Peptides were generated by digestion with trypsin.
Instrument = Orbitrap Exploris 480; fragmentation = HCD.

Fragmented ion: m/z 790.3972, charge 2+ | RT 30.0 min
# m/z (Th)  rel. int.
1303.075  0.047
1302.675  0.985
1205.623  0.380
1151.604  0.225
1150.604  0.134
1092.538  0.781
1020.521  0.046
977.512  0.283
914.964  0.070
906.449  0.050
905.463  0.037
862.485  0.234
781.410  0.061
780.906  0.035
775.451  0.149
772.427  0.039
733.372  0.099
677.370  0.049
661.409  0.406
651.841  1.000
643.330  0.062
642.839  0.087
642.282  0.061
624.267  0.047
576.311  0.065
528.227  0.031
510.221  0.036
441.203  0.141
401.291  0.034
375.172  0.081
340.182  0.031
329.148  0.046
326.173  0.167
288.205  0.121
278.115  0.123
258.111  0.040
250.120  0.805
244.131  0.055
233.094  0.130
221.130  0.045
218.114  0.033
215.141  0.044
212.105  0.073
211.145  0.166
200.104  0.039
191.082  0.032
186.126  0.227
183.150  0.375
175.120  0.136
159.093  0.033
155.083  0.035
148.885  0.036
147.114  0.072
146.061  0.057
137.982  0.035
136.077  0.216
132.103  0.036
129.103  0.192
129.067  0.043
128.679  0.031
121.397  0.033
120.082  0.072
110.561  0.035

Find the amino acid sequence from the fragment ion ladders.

The uncharged mass of the precursor at m/z 790.3972 (2+) is 1578.780 Da.

We read the y series from the C-terminus, starting from water plus a proton (19.018):
y1 175.120: +156.102 = R
y2 288.205: +113.085 = L/I
y3 401.291: +113.086 = L/I
y5 661.409: +260.118 = a gap that could be L/I + M(+15.99), or P + Y
y6 775.451: +114.042 = N
y7 862.485: +87.034 = S
y8 977.512: +115.027 = D
y9 1092.538: +115.026 = D
y10 1205.623: +113.085 = L/I
y11 1302.675: +97.052 = P
Spacing between the final y ion and MH+: 277.11 = a gap that could be N + Y

Reading from the N-terminal end, the b series starts at a proton (1.007):
b2 278.115: +277.108 = a gap that could be N + Y
b3 375.172: +97.057 = P

Sequence with mass gaps: {277.108}PLDDSN{260.118}LLR. Each L may be isoleucine.

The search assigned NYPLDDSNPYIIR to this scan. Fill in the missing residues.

The gap of 277.108 is NY, calculated 277.106.
The gap of 260.118 is PY, calculated 260.116.
The peptide's calculated mass is 1578.768 Da.

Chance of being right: 99%
Fragment ions: y11 2+ = 651.841, y11 = 1302.675, a2 = 250.120, y9 = 1092.538, y5 = 661.409, y10 = 1205.623, int PL-CO = 183.150, y8 = 977.512, y7 = 862.485, Imm-Y = 136.077, int PLD = 326.173, int PL = 211.145, y6 = 775.451, int PLDD = 441.203, y1 = 175.120, b2 = 278.115, y2 = 288.205, y12 2+ = 733.372, y11-H2O 2+ = 642.839, b3 = 375.172, int NP = 212.105, y11-NH3 2+ = 643.330, y3 = 401.291